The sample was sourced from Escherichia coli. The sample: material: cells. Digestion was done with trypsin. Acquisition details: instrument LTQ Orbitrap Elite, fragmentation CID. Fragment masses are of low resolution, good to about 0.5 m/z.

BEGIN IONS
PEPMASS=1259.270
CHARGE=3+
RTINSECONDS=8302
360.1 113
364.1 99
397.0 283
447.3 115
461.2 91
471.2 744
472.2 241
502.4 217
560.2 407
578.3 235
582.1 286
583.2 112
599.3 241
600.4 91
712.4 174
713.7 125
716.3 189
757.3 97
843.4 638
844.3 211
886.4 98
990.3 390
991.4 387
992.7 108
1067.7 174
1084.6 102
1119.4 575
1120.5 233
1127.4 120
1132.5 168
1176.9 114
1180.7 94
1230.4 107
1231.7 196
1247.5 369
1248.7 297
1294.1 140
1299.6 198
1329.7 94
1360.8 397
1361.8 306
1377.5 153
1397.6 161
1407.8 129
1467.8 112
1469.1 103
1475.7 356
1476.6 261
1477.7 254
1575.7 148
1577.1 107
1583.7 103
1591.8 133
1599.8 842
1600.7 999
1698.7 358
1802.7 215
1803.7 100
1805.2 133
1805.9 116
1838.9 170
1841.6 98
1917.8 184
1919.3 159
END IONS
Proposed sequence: YSMPVPM(ox)MNIINGGEHADNNVDIQEFMIQPVGAK (85%); or YSMPVPMM(ox)NIINGGEHADNNVDIQEFMIQPVGAK (15%)
Modifications: oxidation on M7
Intensity explained: 52%
Taxon: Escherichia coli
Precursor neutral mass: 3774.788 Da
Residues the ladder does not order: Y1-M3, P4-V5, P6-N12, G13-A17, N19-V21, P30-K34
Peak annotations (first sequence):
y5	471.2
y6	599.3
y7	712.4
y8	843.4
y9	990.3
y10	1119.4
y11	1247.5
y12	1360.8
y13	1475.7
y16	1802.7
y17	1917.8
y29^2	1599.8
y31^3	1132.5
b5	578.3
b12	1407.8
b3-H2O	364.1
b4-H2O	461.2
b5-H2O or y10^2	560.2
y5 isotope	472.2
y6 isotope	600.4
y8 isotope	844.3
y10 isotope	1120.5
y12 isotope	1361.8
y13 isotope	1476.6
y16 isotope	1803.7